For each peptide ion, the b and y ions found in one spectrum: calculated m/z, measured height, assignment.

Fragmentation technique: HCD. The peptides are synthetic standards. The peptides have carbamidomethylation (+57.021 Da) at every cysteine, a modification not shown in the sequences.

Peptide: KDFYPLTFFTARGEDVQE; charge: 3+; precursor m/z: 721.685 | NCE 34
148.060,1.00 (y1)
244.129,0.29 (b2)
276.119,0.24 (y2)
326.160,0.06 (b5^2)
375.187,0.05 (y3)
391.198,0.14 (b3)
433.226,0.04 (b7^2)
554.261,0.49 (b4)
651.314,0.09 (b5)
744.388,0.07 (b12^2)
764.398,0.14 (b6)
832.380,0.02 (y7)
837.420,0.08 (b14^2)
865.445,0.13 (b7)
886.928,0.03 (y15^2)
894.933,0.78 (b15^2)
903.417,0.04 (y8)
944.467,0.15 (b16^2)
1004.464,0.13 (y9)
1008.497,0.04 (b17^2)
1012.514,0.09 (b8)
1151.533,0.07 (y10)
1399.649,0.03 (y12)

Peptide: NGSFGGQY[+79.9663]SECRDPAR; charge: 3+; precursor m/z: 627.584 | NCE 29
172.072,0.19 (b2)
175.119,0.09 (y1)
259.104,0.11 (b3)
343.209,0.48 (y3)
387.687,0.03 (y6^2)
452.209,0.02 (y7^2)
458.236,0.01 (y4)
495.725,0.05 (y8^2)
617.240,0.11 (y9^2)
681.269,0.05 (y10^2)
709.780,0.33 (y11^2)
738.290,1.00 (y12^2)
774.368,0.01 (y6)
811.825,0.49 (y13^2)
855.341,0.17 (y14^2)
883.851,0.06 (y15^2)

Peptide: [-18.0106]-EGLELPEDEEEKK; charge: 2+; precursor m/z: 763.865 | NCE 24
147.113,0.05 (y1)
275.208,0.07 (y2)
282.145,0.19 (b3)
404.250,0.03 (y3)
411.187,1.00 (b4)
502.233,0.20 (y8^2)
524.271,0.17 (b5)
533.293,0.02 (y4)
558.775,0.21 (y9^2)
623.296,0.03 (y10^2)
662.336,0.05 (y5)
679.838,0.01 (y11^2)
777.362,0.04 (y6)
906.405,0.02 (y7)
1003.458,0.68 (y8)
1116.542,0.05 (y9)

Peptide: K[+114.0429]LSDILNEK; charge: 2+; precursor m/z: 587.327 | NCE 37
147.113,0.34 (y1)
276.155,0.17 (y2)
356.229,0.17 (b2)
390.198,0.41 (y3)
443.261,0.10 (b3)
503.282,0.27 (y4)
558.288,0.07 (b4)
616.366,0.27 (y5)
671.372,0.13 (b5)
731.393,0.14 (y6)
818.425,1.00 (y7)
931.509,0.39 (y8)

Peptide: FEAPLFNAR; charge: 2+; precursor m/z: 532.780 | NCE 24
175.119,0.01 (y1)
246.156,0.01 (y2)
277.118,0.94 (b2)
310.679,0.02 (y5^2)
348.155,0.37 (b3)
359.206,0.65 (y6^2)
360.199,0.05 (y3)
394.724,0.54 (y7^2)
507.267,0.12 (y4)
558.292,0.01 (b5)
620.352,0.09 (y5)
717.404,1.00 (y6)
788.441,0.66 (y7)
917.484,0.06 (y8)

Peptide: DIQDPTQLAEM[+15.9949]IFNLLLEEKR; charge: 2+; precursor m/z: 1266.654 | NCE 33
175.119,0.52 (y1)
229.118,0.30 (b2)
303.214,0.57 (y2)
357.177,0.36 (b3)
432.257,0.55 (y3)
472.204,0.36 (b4)
561.299,0.71 (y4)
670.304,0.21 (b6)
674.383,0.90 (y5)
787.467,0.72 (y6)
798.363,0.20 (b7)
900.551,0.40 (y7)
911.447,0.46 (b8)
982.484,0.20 (b9)
1014.594,0.78 (y8)
1031.056,0.82 (y17^2)
1088.570,0.14 (y18^2)
1161.663,1.00 (y9)
1274.747,0.53 (y10)
1421.782,0.22 (y11)
1550.825,0.28 (y12)
1621.862,0.29 (y13)
1734.946,0.06 (y14)

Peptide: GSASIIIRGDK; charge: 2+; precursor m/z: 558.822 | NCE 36
145.061,0.13 (b2)
147.113,0.06 (y1)
216.098,0.04 (b3)
303.130,0.13 (b4)
319.161,0.05 (y3)
351.219,0.05 (y6^2)
407.761,0.07 (y7^2)
416.214,0.03 (b5)
451.277,0.12 (y8^2)
475.262,0.13 (y4)
486.795,0.08 (y9^2)
530.311,0.04 (y10^2)
588.346,0.41 (y5)
701.430,1.00 (y6)
798.483,0.03 (b8)
814.515,0.41 (y7)
901.547,0.45 (y8)
970.532,0.07 (b10)
972.584,0.12 (y9)

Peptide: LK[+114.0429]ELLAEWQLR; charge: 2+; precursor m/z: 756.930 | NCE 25
175.119,0.09 (y1)
288.203,0.04 (y2)
356.229,0.33 (b2)
416.262,0.07 (y3)
485.272,0.29 (b3)
598.356,0.24 (b4)
602.341,0.24 (y4)
700.388,0.34 (y10^2)
711.440,0.32 (b5)
731.383,0.33 (y5)
782.477,0.18 (b6)
802.421,0.60 (y6)
911.520,0.13 (b7)
915.505,0.40 (y7)
1028.589,0.45 (y8)
1097.599,0.06 (b8)
1157.631,1.00 (y9)
1225.658,0.05 (b9)
1338.742,0.07 (b10)

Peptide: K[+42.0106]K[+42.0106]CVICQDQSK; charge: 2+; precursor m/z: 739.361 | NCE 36
147.113,0.09 (y1)
234.145,0.27 (y2)
341.218,1.00 (b2)
362.203,0.24 (y3)
477.230,0.42 (y4)
501.249,0.69 (b3)
600.317,0.21 (b4)
605.289,0.24 (y5)
713.401,0.09 (b5)
765.320,0.89 (y6)
878.404,0.62 (y7)
977.472,0.30 (y8)
1137.503,0.64 (y9)
1307.608,0.12 (y10)

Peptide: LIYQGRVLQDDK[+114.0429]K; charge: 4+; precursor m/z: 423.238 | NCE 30
147.113,0.20 (y1)
195.129,0.02 (y2^2)
227.175,0.24 (b2)
366.214,0.02 (b6^2)
389.251,0.50 (y2)
415.748,0.02 (b7^2)
472.290,0.01 (b8^2)
488.592,0.04 (y11^3)
504.278,0.18 (y3)
518.297,0.01 (b4)
558.312,0.51 (y8^2)
586.823,1.00 (y9^2)
593.833,0.09 (b10^2)
619.305,0.23 (y4)
650.852,0.93 (y10^2)
651.346,0.59 (b11^2)
732.384,0.48 (y11^2)
747.363,0.07 (y5)
830.488,0.04 (b7)
860.447,0.03 (y6)
959.516,0.02 (y7)

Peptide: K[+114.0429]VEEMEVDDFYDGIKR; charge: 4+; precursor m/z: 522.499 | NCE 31
175.119,0.14 (y1)
237.163,0.03 (y4^2)
303.214,0.07 (y2)
342.214,0.06 (b2)
376.208,0.12 (y6^2)
376.849,0.03 (y9^3)
416.298,0.04 (y3)
449.743,0.29 (y7^2)
471.256,0.14 (b3)
473.319,0.23 (y4)
507.256,0.36 (y8^2)
564.770,1.00 (y9^2)
588.346,0.38 (y5)
600.299,0.38 (b4)
614.304,0.55 (y10^2)
678.825,0.19 (y11^2)
731.339,0.28 (b5)
744.345,0.06 (y12^2)
751.410,0.40 (y6)
860.382,0.43 (b6)
898.478,0.14 (y7)
1013.505,0.08 (y8)
1128.532,0.08 (y9)

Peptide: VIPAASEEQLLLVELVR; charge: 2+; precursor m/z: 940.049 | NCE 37
175.119,0.51 (y1)
213.160,0.25 (b2)
274.187,0.14 (y2)
310.213,0.05 (b3)
381.250,0.02 (b4)
387.271,0.42 (y3)
452.287,0.02 (b5)
516.314,0.52 (y4)
615.382,0.58 (y5)
728.466,0.88 (y6)
797.404,0.01 (b8)
833.972,0.05 (y15^2)
841.551,1.00 (y7)
925.463,0.02 (b9)
954.635,0.73 (y8)
1038.547,0.02 (b10)
1082.693,0.74 (y9)
1151.631,0.02 (b11)
1211.736,0.77 (y10)
1340.778,0.38 (y11)
1427.810,0.73 (y12)
1498.848,0.50 (y13)
1569.885,0.25 (y14)
1666.937,0.34 (y15)

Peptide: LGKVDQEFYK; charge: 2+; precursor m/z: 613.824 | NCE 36
147.113,0.49 (y1)
171.113,0.10 (b2)
299.208,0.18 (b3)
310.176,0.59 (y2)
385.706,0.03 (b7^2)
398.276,0.40 (b4)
457.245,0.45 (y3)
513.303,0.10 (b5)
528.772,0.28 (y8^2)
557.282,0.42 (y9^2)
586.287,0.21 (y4)
641.362,0.06 (b6)
714.346,0.31 (y5)
770.404,0.15 (b7)
829.373,0.95 (y6)
917.473,0.10 (b8)
928.441,1.00 (y7)
1056.536,0.09 (y8)
1080.536,0.03 (b9)
1113.557,0.21 (y9)

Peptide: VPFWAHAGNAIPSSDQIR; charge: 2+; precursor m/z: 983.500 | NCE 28
175.119,0.09 (y1)
197.128,0.07 (b2)
288.203,0.02 (y2)
344.197,0.10 (b3)
416.262,0.20 (y3)
530.276,0.10 (b4)
531.289,0.03 (y4)
601.313,0.20 (b5)
618.321,0.03 (y5)
674.844,0.01 (b13^2)
683.347,0.29 (y13^2)
705.353,0.03 (y6)
718.866,0.10 (y14^2)
738.372,0.22 (b6)
802.405,1.00 (y7)
809.409,0.28 (b7)
811.905,0.30 (y15^2)
866.431,0.06 (b8)
885.440,0.20 (y16^2)
915.489,0.16 (y8)
933.966,0.43 (y17^2)
980.474,0.08 (b9)
986.527,0.14 (y9)
1051.511,0.15 (b10)
1100.569,0.08 (y10)
1157.591,0.51 (y11)
1164.595,0.40 (b11)
1228.628,0.39 (y12)
1348.680,0.02 (b13)
1365.687,0.30 (y13)
1436.724,0.14 (y14)
1550.739,0.04 (b15)
1622.803,0.03 (y15)
1769.872,0.04 (y16)